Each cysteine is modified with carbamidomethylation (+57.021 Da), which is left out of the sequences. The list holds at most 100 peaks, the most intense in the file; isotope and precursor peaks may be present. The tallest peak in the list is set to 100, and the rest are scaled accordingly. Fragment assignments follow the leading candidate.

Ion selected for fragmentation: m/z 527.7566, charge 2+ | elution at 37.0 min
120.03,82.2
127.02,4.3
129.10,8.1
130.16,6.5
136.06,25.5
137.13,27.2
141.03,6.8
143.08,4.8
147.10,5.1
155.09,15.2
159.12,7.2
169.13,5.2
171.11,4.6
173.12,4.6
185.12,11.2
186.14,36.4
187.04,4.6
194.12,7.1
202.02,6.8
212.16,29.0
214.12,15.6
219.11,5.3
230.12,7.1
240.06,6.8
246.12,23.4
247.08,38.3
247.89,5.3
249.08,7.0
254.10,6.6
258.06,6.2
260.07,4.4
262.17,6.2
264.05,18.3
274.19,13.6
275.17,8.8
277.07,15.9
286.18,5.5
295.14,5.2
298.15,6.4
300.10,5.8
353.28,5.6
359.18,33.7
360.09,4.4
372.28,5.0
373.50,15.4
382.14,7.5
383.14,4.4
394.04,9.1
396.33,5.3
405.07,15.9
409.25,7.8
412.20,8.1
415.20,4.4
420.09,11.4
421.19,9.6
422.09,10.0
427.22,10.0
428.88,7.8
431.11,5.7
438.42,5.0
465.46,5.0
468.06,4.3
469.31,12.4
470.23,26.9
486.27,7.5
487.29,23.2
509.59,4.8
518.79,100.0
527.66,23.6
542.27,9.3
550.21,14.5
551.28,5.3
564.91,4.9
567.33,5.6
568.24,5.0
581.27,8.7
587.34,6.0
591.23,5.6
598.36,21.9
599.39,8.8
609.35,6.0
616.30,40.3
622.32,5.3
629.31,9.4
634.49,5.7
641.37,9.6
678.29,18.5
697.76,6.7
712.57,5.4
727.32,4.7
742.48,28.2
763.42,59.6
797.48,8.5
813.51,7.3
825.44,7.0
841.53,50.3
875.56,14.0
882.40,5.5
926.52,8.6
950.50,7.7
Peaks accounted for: y1+ +K(+8) = 155.09; y2+ +G = 212.16; y3+ +F = 359.18; y4+ +Q = 487.29; y5+ +E = 616.30; y6+ +F = 763.42; y7+ +Y = 926.52; b4+ = 568.24; y1-H2O+ = 137.13; y2-H2O+ = 194.12; y4-NH3+ = 470.23; b2-H2O+ = 274.19; b3-NH3+ = 422.09; b4-H2O+ = 550.21; b5-H2O+ = 678.29; b6-H2O+ = 825.44; b7-H2O+ = 882.40; a2+ = 264.05; precursor-H2O++ = 518.79; immonium F = 120.03; immonium Y = 136.06; y3+ M+1 = 360.09
Peptide call: QYFEQFGK(+8) - almost certain, 99%
Modified residues: a heavy SILAC label on K8
Molecular formula: C44[13C]6H67N9[15N]2O14
Theoretical neutral mass: 1053.5011 Da
Backbone bonds with an ion: 7 of 7
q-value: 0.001
Order not fixed by the main ion series: none

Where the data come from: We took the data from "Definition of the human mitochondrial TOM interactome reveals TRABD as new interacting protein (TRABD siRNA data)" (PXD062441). The sample under study is from Homo sapiens. Experimental condition: strain: HEK293 Flp-In T-REx; material: whole cell lysate; medium: SILAC DMEM high glucose with 10% dialyzed FBS; time: 72 h after siRNA transfection; silac mix: TRABD siRNA versus non-targeting siRNA. Proteins were proteolysed with trypsin. MS/MS on Orbitrap Ascend, fragmentation by HCD. Fragment tolerance: 0.5 m/z.